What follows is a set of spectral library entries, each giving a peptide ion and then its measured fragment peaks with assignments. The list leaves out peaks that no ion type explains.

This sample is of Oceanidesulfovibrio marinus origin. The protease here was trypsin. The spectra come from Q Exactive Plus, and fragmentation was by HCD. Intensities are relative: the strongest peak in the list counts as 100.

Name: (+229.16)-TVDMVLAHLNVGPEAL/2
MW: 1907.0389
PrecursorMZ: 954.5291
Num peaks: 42
110.071 49 immonium H
155.081 8 GP internal
199.107 5 PE-CO internal
201.086 7 EA internal
227.102 20 PE internal
230.170 19 cleaved tag
284.123 14 GPE internal
298.139 14 PEA internal
331.217 7 b1
355.160 16 GPEA internal
365.193 5 HLN internal
411.223 5 y4-H2O
429.233 27 y4
430.285 6 b2
486.255 18 y5
545.312 29 b3
548.804 59 b8(2+)
585.323 8 y6
605.346 39 b9(2+)
653.362 5 b10-H2O(2+)
662.367 100 b10(2+)
676.353 12 b4
699.363 5 y7
711.901 47 b11(2+)
731.900 5 b12-NH3(2+)
740.412 31 b12(2+)
775.420 24 b5
844.948 8 b14-NH3(2+)
853.459 20 b14(2+)
880.465 5 b15-NH3(2+)
888.504 29 b6
888.979 11 b15(2+)
945.522 5 precursor-H2O(2+)
946.017 14 precursor-NH3(2+)
949.512 5 y9
959.541 59 b7
1068.607 6 a8
1096.600 21 b8
1209.685 8 b9
1323.727 9 b10
1422.799 5 b11
1479.815 5 b12
Est. probability: 99%

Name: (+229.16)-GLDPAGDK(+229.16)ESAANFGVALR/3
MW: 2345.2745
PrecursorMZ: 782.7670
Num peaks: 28
120.081 4 immonium F
158.092 3 y1-NH3
175.119 25 y1
230.170 27 cleaved tag
271.176 3 y2-NH3
287.191 4 b1
342.214 3 y3-NH3
359.240 2 y3
372.280 3 a2
400.275 6 b2
515.302 100 b3
606.853 4 b8(2+)
671.376 7 b9(2+)
714.891 2 b10(2+)
746.428 40 y12(2+)
776.438 3 y7
776.762 8 precursor-H2O(3+)
785.927 2 b12(2+)
832.448 5 y14(2+)
842.948 4 b13(2+)
847.477 3 y8
855.440 17 b7
944.993 7 b15(2+)
974.013 3 y17(2+)
994.528 3 b16(2+)
1005.545 6 y10
1030.046 5 b17(2+)
1030.550 7 y18(2+)
Est. probability: 99%

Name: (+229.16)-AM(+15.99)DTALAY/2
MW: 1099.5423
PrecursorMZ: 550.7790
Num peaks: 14
136.075 44 immonium Y
182.081 82 y1
230.170 81 cleaved tag
253.118 38 y2
563.267 10 b3
646.301 10 b4-H2O
664.316 18 b4
671.355 21 b5-CH4SO
707.356 9 a5
735.353 100 b5
784.438 17 b6-CH4SO
820.439 7 a6
848.436 27 b6
919.472 6 b7
Est. probability: 99%

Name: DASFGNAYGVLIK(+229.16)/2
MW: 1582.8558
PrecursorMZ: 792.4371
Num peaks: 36
120.081 26 immonium F
136.076 5 immonium Y
159.076 7 a2
172.071 3 GN internal
186.087 3 NA internal
187.071 14 b2
207.113 8 SF-CO internal
230.170 20 cleaved tag
235.107 6 SF internal
243.109 8 GNA internal
246.108 2 a3
256.092 20 b3-H2O
270.181 4 GVL internal
274.103 16 b3
292.128 3 SFG internal
319.140 7 FGN internal
320.160 3 YGV internal
376.275 100 y1
390.176 8 FGNA internal
403.160 6 b4-H2O
406.171 5 SFGN internal
460.183 7 b5-H2O
478.194 2 b5
489.359 58 y2
575.209 9 b6-NH3
592.237 3 b6
602.443 85 y3
645.263 4 b7-H2O
646.246 11 b7-NH3
663.273 13 b7
701.512 19 y4
758.533 83 y5
921.597 52 y6
992.633 16 y7
1106.679 6 y8
1163.697 11 y9
Est. probability: 99%